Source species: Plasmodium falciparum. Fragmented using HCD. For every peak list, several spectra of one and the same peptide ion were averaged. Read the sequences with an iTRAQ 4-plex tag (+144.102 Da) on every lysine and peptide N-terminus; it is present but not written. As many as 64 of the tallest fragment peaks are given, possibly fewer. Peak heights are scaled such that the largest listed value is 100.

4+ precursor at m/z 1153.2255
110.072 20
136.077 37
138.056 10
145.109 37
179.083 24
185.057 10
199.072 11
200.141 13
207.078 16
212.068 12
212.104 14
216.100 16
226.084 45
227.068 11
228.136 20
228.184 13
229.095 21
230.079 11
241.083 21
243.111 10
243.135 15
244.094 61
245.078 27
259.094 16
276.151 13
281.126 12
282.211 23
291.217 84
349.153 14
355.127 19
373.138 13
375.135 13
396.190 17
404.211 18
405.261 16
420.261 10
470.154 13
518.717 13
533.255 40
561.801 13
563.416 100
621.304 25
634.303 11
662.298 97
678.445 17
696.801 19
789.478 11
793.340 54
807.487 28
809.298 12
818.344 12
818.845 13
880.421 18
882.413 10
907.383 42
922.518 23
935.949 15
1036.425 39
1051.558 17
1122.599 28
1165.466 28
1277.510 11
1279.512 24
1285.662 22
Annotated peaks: {"291.217": "y1+", "563.416": "y2+", "282.211": "y2++", "678.445": "y3+", "807.487": "y4+", "922.518": "y5+", "1051.558": "y6+", "1122.599": "y7+", "561.801": "y7++", "1285.662": "y8+", "276.151": "b1+", "404.211": "b2+", "533.255": "b3+", "662.298": "b4+", "793.340": "b5+", "907.383": "b6+", "1036.425": "b7+", "1165.466": "b8+", "1279.512": "b9+", "789.478": "y4-H2O+", "880.421": "y13-H3PO4++", "634.303": "a4+", "200.141": "internal NL-CO", "216.100": "internal NE-CO", "226.084": "internal NE-H2O", "227.068": "internal ED-H2O", "228.136": "internal NL", "230.079": "internal DN", "241.083": "internal EE-H2O", "243.111": "internal QN", "244.094": "internal NE", "245.078": "internal ED", "259.094": "internal EE", "349.153": "internal NSF", "355.127": "internal NEE-H2O", "373.138": "internal NEE", "375.135": "internal EMN", "136.077": "imm(Y)", "145.109": "intact tag"}
Sequences that fit:
  MQEEMNEENLNEMQNEDNEEQGS[+79.9663]NSFYAEDEDKK: 0.55
  MQEEMNEENLNEMQNEDNEEQGSNS[+79.9663]FYAEDEDKK: 0.45
The doubt is over which residue is modified.